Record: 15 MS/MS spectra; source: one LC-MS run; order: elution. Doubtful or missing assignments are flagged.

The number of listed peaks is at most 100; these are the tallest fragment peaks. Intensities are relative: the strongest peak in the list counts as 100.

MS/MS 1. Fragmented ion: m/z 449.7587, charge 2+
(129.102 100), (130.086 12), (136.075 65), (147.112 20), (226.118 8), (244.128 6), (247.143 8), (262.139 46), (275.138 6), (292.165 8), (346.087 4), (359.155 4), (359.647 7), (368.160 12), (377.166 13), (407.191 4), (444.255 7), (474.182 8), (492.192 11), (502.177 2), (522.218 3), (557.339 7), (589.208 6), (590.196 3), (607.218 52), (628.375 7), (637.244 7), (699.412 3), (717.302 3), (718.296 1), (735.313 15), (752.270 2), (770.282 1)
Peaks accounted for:
444.255,y4
557.339,y5
628.375,y6
699.412,y7
Ranked matches:
- AGAAALAPTR, probability 90%
Precursor mass error: -0.4 ppm; Neutral mass: 897.503 Da
Further peaks fit a co-eluting peptide: TTDFGDDK (2+), giving y1 147.112, y2 262.139, y3 377.166, b5 522.218, b6 637.244, b7 752.270

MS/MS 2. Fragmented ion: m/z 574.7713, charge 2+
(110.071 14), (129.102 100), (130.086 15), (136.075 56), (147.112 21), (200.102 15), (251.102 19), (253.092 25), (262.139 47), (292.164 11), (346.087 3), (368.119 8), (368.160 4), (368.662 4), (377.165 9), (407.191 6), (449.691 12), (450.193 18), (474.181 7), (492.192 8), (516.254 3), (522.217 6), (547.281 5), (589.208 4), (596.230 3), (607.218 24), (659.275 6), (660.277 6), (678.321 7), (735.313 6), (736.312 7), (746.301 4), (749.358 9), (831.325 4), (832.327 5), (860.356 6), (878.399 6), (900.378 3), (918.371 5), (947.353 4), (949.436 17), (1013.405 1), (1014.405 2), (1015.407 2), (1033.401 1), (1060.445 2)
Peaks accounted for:
547.281,y5
678.321,y6
749.358,y7
878.399,y8
949.436,y9
200.102,b2
Ranked matches:
- AQAEAMVSDAR, probability 90%
Precursor mass error: -1.0 ppm; Neutral mass: 1147.528 Da

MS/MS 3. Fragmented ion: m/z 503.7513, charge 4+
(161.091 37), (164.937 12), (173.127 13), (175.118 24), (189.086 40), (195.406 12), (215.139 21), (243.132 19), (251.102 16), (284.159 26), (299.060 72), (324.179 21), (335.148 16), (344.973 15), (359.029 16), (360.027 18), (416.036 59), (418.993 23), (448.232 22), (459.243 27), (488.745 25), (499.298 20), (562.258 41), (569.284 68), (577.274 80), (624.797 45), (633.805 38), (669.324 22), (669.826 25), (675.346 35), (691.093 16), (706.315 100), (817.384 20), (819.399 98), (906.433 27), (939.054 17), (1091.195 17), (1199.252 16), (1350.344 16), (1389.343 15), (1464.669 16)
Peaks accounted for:
175.118,y1
459.243,y8(2+)
569.284,y10(2+)
633.805,y11(2+)
669.324,y12(2+)
562.258,b4
675.346,b5
624.797,y11-18(2+)
669.826,y12(2+) M+1
Ranked matches:
- FREEIAEGYDTEAAVRR, probability 90%
Precursor mass error: +0.1 ppm; Neutral mass: 2010.976 Da

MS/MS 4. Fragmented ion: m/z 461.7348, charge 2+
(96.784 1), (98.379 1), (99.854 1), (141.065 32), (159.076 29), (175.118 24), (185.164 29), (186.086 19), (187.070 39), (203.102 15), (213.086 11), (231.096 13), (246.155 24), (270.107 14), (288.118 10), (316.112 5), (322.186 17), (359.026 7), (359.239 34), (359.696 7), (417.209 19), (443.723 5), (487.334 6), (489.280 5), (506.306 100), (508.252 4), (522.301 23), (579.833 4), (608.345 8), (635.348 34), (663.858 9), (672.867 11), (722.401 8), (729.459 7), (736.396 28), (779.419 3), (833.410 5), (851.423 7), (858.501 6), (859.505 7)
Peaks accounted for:
175.118,y1
246.155,y2
359.239,y3
506.306,y4
635.348,y5
736.396,y6
851.423,y7
187.070,b2
288.118,b3
489.280,y4-17
359.696,y6-18(2+)
833.410,y7-18
417.209,y7-18(2+)
270.107,b3-18
159.076,a2
203.102,TE-28 internal
213.086,TE-18 internal
231.096,TE internal
Ranked matches:
- ADTEFLAR, probability 99%
Precursor mass error: -0.6 ppm; Neutral mass: 921.455 Da

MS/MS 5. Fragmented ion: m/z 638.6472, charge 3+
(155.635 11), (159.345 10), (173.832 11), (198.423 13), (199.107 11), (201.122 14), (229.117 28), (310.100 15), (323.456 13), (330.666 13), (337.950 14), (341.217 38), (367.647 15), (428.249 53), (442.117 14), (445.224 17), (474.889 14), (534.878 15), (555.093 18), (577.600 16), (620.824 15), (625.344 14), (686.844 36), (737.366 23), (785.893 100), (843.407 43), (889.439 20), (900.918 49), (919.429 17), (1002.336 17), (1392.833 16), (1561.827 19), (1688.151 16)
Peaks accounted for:
341.217,y3
428.249,y4
686.844,y13(2+)
737.366,y14(2+)
785.893,y15(2+)
843.407,y16(2+)
900.918,y17(2+)
229.117,b2
201.122,a2
199.107,PT internal
Ranked matches:
- IDDPTGGIYDRAPDSPPK, probability 90%
Precursor mass error: +1.6 ppm; Neutral mass: 1912.920 Da

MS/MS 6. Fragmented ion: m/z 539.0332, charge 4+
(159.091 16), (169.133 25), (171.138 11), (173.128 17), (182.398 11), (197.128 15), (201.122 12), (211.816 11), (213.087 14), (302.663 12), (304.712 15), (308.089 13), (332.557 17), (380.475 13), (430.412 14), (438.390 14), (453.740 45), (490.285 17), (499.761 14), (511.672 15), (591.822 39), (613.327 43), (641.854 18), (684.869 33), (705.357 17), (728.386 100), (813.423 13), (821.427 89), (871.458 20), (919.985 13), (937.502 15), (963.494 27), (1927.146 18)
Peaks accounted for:
705.357,y6
499.761,y8(2+)
591.822,y10(2+)
684.869,y12(2+)
728.386,y13(2+)
821.427,y14(2+)
613.327,y16(3+)
201.122,b2
173.128,a2
169.133,PV-28 internal
197.128,PV internal
213.087,DP internal
159.091,immonium W
Ranked matches:
- ISDPVWSSVALHRPAEFNK, probability 90%
Precursor mass error: -1.3 ppm; Neutral mass: 2152.104 Da

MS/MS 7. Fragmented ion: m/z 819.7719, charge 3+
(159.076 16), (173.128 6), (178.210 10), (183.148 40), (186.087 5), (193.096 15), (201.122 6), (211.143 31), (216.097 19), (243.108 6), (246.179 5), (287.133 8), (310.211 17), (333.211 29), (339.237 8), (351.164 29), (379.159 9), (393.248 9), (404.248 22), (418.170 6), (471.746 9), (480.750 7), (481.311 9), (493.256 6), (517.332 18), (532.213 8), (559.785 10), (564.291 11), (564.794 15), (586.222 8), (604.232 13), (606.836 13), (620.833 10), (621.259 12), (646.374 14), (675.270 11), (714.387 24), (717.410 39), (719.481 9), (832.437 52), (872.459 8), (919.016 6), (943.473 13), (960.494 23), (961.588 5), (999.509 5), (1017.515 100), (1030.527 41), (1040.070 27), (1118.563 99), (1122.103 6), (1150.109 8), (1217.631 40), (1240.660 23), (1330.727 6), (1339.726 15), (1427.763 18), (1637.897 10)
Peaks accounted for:
246.179,y2
333.211,y3
404.248,y4
517.332,y5
646.374,y6
717.410,y7
832.437,y8
960.494,y9
480.750,y9(2+)
1017.515,y10
1118.563,y11
559.785,y11(2+)
1217.631,y12
1427.763,y14
714.387,y14(2+)
1637.897,y16
919.016,y18(2+)
1040.070,y21(2+)
1150.109,y23(2+)
159.076,b2
216.097,b3
379.159,b4
621.259,b7
1030.527,b11
564.291,b12(2+)
1240.660,b13
620.833,b13(2+)
1339.726,b14
943.473,y9-17
471.746,y9-18(2+)
999.509,y10-18
418.170,b5-18
532.213,b6-18
604.232,b7-17
675.270,b8-17
351.164,a4
173.128,VT-28 internal
183.148,PL-28 internal
186.087,NA internal
201.122,VT internal
211.143,PL internal
243.108,GNA internal
287.133,TGQ internal
310.211,PIV internal
339.237,KPL internal
564.794,b12(2+) M+1
Ranked matches:
- SAGYGNAAKPLPIVTGQDAELASVK, probability 99%
Precursor mass error: +1.1 ppm; Neutral mass: 2456.294 Da

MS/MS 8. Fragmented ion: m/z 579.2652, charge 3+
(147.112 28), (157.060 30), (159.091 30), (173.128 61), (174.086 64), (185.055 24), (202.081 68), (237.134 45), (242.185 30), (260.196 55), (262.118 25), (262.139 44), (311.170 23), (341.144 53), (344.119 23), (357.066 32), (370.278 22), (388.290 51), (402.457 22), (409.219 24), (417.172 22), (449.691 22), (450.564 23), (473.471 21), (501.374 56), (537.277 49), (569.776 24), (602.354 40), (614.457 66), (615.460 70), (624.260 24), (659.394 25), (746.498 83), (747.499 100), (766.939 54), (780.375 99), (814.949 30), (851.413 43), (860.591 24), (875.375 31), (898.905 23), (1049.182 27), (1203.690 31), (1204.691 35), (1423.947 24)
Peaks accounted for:
409.219,y3
537.277,y4
780.375,y6
851.413,y7
262.118,b2
159.091,immonium W
Ranked matches:
- FNPENPDAAGWQSFR, probability 90%
Precursor mass error: -0.7 ppm; Neutral mass: 1734.774 Da

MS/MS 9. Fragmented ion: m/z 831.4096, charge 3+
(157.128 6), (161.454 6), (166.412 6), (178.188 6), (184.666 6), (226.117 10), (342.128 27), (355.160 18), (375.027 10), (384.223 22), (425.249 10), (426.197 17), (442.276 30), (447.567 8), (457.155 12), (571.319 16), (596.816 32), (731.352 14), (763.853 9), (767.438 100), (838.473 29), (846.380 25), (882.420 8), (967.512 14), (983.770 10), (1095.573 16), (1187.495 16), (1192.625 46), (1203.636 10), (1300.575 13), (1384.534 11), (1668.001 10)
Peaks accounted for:
442.276,y4
571.319,y5
767.438,y7
384.223,y7(2+)
838.473,y8
967.512,y9
1095.573,y11
1192.625,y12
596.816,y12(2+)
731.352,b7
846.380,b8
1187.495,b11
1300.575,b12
425.249,y4-17
226.117,PGA internal
342.128,DPE internal
355.160,PGAE internal
426.197,PGAEA internal
457.155,DPED internal
Ranked matches:
- SDKSEALDPEDLPGAEAPVEPLGR, probability 90%
Precursor mass error: -0.3 ppm; Neutral mass: 2491.207 Da

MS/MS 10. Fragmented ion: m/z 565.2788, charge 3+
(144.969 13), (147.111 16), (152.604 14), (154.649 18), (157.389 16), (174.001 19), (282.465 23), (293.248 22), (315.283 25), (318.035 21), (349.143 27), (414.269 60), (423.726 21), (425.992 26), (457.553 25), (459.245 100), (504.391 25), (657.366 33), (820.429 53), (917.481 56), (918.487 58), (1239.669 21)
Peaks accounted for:
147.111,y1
414.269,y4
657.366,y6
820.429,y7
917.481,y8
459.245,y8(2+)
918.487,y8 M+1
Ranked matches:
- AGEVFDSAPYGWPVAK, probability 90%
Precursor mass error: -0.1 ppm; Neutral mass: 1692.815 Da

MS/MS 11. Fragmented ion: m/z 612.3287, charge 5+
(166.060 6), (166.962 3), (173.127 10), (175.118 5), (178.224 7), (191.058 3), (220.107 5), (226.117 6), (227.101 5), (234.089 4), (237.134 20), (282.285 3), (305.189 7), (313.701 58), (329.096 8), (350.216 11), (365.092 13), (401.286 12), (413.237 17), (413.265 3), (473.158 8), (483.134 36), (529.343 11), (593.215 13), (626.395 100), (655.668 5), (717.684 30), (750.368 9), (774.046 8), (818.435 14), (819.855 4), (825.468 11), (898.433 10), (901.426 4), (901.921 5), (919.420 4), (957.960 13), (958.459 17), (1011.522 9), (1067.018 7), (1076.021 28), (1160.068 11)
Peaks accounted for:
175.118,y1
401.286,y3
529.343,y4
626.395,y5
313.701,y5(2+)
237.134,b2
350.216,b3
655.668,b17(3+)
1076.021,b19(2+)
717.684,b19(3+)
1160.068,b21(2+)
305.189,y5-17(2+)
1067.018,b19-18(2+)
226.117,PQ internal
Ranked matches:
- VHLYDAFGYKESDRVIAADPAIPQLLR, probability 90%
Precursor mass error: -0.4 ppm; Neutral mass: 3056.607 Da

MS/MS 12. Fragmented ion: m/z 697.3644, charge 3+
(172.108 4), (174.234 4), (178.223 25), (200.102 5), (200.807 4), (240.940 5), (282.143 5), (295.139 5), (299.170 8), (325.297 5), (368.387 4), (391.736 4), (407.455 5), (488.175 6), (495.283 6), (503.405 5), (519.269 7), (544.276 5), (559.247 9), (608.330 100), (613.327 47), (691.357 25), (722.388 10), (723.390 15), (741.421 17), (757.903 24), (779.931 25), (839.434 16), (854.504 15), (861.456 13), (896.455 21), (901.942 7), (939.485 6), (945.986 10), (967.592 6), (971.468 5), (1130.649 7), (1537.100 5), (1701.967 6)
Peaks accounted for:
495.283,y9(2+)
608.330,y11(2+)
722.388,y13(2+)
757.903,y14(2+)
839.434,y15(2+)
896.455,y16(2+)
945.986,y17(2+)
200.102,b2
299.170,b3
282.143,b3-17
559.247,b5-17
172.108,a2
691.357,prec-18(3+)
Ranked matches:
- QAVNYAIDPEALNRVFGGR, probability 90%
Precursor mass error: +0.4 ppm; Neutral mass: 2089.071 Da

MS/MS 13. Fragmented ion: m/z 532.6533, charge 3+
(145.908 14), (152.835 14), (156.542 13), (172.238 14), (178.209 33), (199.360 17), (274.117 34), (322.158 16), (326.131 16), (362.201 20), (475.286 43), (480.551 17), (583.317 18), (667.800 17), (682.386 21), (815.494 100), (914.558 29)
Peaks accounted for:
362.201,y4
475.286,y5
815.494,y9
914.558,y10
583.317,b6
682.386,b7
Ranked matches:
- INGAVQVVGGLLLASGK, probability 90%
Precursor mass error: -1.6 ppm; Neutral mass: 1594.938 Da

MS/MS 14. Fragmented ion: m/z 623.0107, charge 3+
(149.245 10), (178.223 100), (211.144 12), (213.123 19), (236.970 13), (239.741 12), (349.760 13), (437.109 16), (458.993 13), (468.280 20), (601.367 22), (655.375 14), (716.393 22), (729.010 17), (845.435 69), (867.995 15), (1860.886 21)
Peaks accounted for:
601.367,y6
716.393,y7
845.435,y8
468.280,b5
Ranked matches:
- TGVPIVGIDGIEDGLNAVK, probability 60%
Neutral mass: 1866.010 Da

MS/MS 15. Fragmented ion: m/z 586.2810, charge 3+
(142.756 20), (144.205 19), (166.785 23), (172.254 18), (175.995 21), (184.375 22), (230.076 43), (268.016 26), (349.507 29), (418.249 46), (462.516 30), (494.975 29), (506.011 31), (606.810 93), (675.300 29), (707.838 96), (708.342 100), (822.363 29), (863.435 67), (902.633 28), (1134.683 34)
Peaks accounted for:
418.249,y6(2+)
606.810,y9(2+)
707.838,y11(2+)
230.076,b2
708.342,y11(2+) M+1
Ranked matches:
- DNISDFDDFFRPIR, probability 90%
Precursor mass error: -0.3 ppm; Neutral mass: 1755.821 Da

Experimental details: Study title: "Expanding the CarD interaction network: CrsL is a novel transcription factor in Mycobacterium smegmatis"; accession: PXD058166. Source organism: Mycolicibacterium smegmatis. Conditions of this sample: material: cells; genotype: wild type (untagged); time: stationary phase (24 h); medium: Middlebrook 7H9 with 0.2% glycerol and 0.05% Tween 80; extract: anti-FLAG immunoprecipitation eluate. Digestion enzyme: trypsin. Instrument: Orbitrap Fusion Lumos (fragmentation by HCD).